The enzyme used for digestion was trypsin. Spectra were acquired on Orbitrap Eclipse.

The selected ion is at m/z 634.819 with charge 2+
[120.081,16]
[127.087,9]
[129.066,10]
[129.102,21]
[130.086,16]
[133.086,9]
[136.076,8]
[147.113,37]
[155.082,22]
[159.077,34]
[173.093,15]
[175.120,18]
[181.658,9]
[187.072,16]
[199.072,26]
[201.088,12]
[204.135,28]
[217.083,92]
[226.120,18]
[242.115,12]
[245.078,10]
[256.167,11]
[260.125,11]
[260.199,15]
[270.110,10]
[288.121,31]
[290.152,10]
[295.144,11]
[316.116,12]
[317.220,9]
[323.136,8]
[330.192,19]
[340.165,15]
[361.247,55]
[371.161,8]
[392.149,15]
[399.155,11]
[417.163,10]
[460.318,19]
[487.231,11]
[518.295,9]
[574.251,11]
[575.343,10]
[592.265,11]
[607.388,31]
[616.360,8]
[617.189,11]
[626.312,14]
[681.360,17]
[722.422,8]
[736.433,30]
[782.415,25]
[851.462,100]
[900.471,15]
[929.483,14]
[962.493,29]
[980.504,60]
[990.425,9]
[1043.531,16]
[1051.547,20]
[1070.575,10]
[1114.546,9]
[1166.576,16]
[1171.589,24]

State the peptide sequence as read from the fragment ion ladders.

The precursor is at m/z 634.819, its charge is 2+, and its neutral mass is 1267.623 Da.

y ions, from the C-terminus, starting at water plus a proton (19.018):
y1 147.113: +128.095 = K
y2 204.135: +57.022 = G
y3 317.220: +113.085 = L/I
y5 518.295: +201.075 = a gap consistent with N + S
y6 681.360: +163.065 = Y
y7 782.415: +101.055 = T
y8 929.483: +147.068 = F
y9 1043.531: +114.048 = N
y? 1171.589: +128.058 = a gap consistent with Q, or A + G
From: last y ion; to: whole peptide (MH+); difference: 97.04 = P

b ladder from the N-terminus, baseline proton = 1.007:
b2 155.082: +154.075 = a gap consistent with G + P
b3 226.120: +71.038 = A
b4 340.165: +114.045 = N
b5 487.231: +147.066 = F

b 155.082 plus y 1171.589 differs from the neutral mass plus two protons by 57.03 = G

From these steps alone: PGANFTY(201.075 Da)LGK. L is written for L/I.

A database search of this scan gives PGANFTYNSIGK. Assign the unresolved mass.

- NS: calculated 201.075, observed 201.075
Its calculated mass is 1267.620 Da, and the precursor gives 1267.623.

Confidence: confident, 99%
Explained peaks: 120.081: imm(F), 127.087: a2, 129.102: y1-H2O, 130.086: y1-NH3, 136.076: imm(Y), 147.113: y1, 155.082: b2, 204.135: y2, 226.120: b3, 317.220: y3, 323.136: b4-NH3, 340.165: b4, 487.231: b5, 518.295: y5, 626.312: precursor-NH3^2+, 681.360: y6, 782.415: y7, 929.483: y8, 1043.531: y9, 1114.546: y10, 1171.589: y11